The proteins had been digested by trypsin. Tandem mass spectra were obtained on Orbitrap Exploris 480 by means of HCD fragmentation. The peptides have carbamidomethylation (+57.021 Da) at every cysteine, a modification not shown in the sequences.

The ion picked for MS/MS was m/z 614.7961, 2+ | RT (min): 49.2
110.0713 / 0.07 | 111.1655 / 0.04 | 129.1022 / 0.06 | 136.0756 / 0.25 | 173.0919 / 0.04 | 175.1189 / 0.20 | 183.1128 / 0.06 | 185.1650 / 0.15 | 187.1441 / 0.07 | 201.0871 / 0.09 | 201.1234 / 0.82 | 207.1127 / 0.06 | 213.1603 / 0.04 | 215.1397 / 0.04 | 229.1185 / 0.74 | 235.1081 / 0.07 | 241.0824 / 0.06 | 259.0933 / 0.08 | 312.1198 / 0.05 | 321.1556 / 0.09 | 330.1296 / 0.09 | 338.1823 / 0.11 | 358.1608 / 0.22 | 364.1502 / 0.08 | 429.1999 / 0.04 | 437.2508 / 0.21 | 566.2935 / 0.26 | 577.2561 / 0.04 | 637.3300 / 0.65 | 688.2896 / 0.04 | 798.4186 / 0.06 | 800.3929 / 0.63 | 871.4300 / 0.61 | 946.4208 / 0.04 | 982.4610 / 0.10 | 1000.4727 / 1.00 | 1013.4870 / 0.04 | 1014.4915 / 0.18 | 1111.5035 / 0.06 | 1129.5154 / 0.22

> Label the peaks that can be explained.
175.1189: y1, 338.1823: y2, 437.2508: y3, 566.2935: y4, 637.3300: y5, 800.3929: y6, 871.4300: y7, 1000.4727: y8, 1129.5154: y9, 229.1185: b2, 358.1608: b3, 429.1999: b4, 321.1556: y2-NH3, 982.4610: y8-H2O, 1111.5035: y9-H2O, 201.1234: a2, 173.0919: EA-CO internal, 201.0871: EA internal, 207.1127: AY-CO internal, 235.1081: AY internal, 241.0824: EE-H2O internal, 259.0933: EE internal, 312.1198: EEA-H2O internal, 330.1296: EEA internal, 364.1502: EAY internal, 136.0756: Y immonium

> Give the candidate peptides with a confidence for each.
#1 VEEAYAEVYR, 0.99

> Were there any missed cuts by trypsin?
Count: 0.